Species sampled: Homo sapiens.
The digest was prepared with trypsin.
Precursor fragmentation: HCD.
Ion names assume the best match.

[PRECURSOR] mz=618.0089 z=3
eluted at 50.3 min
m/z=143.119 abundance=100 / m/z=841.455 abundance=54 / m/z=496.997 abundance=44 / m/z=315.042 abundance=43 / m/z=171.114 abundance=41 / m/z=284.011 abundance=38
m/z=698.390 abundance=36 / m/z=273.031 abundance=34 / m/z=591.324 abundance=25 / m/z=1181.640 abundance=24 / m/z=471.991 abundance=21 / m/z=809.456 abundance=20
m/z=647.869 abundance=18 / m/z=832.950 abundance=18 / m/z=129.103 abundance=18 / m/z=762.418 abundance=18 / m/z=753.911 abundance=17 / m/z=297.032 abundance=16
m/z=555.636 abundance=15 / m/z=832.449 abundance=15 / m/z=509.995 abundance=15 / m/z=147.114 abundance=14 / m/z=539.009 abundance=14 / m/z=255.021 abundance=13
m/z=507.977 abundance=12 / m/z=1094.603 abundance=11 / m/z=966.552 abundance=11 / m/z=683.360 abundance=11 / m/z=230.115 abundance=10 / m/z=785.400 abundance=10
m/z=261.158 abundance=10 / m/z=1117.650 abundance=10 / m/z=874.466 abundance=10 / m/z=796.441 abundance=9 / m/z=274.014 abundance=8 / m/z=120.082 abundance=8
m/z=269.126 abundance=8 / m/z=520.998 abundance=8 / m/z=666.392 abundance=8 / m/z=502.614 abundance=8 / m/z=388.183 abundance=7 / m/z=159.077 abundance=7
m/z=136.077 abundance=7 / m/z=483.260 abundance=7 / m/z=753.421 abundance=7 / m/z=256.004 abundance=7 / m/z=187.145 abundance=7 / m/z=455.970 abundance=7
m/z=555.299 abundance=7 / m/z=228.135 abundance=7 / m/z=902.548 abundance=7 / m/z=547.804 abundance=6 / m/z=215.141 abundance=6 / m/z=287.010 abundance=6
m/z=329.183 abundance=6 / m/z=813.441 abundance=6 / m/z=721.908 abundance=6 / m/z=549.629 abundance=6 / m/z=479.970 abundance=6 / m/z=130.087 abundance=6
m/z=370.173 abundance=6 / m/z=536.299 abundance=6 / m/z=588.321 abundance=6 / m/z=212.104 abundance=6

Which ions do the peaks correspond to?
147.114: y1 +K | 261.158: y2 +N | 683.360: y5 +KM[Oxidation]F | 796.441: y6 +L | 966.552: y8 +GL | 1094.603: y10 +GA | 547.804: y10^2 | 1181.640: y11 +S | 591.324: y11^2 | 647.869: y12^2 +L | 698.390: y13^2 +T | 762.418: y14^2 +Q | 841.455: y16^2 +GT | 171.114: b2 +AV | 228.135: b3 +G | 329.183: b4 +T | 129.103: y1-H2O | 130.087: y1-NH3 | 902.548: y8-CH4SO | 666.392: y13-CH4SO^2 | 753.421: y14-H2O^2 | 753.911: y14-NH3^2 | 809.456: y16-CH4SO^2 | 832.449: y16-H2O^2 | 832.950: y16-NH3^2 | 143.119: a2 | 159.077: GT internal | 187.145: TL-CO internal | 212.104: TQ-H2O internal | 215.141: TL internal | 230.115: TQ internal | 388.183: GTQT internal | 120.082: immonium F

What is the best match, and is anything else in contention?
AVGTQTLSGAGLLKM[Oxidation]FNK, almost certain

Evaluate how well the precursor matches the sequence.
The theoretical value, m/z 618.0047, yields a relative error of +6.7 ppm.

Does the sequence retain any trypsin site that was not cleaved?
Yes, 1; the enzyme did not cut after K14.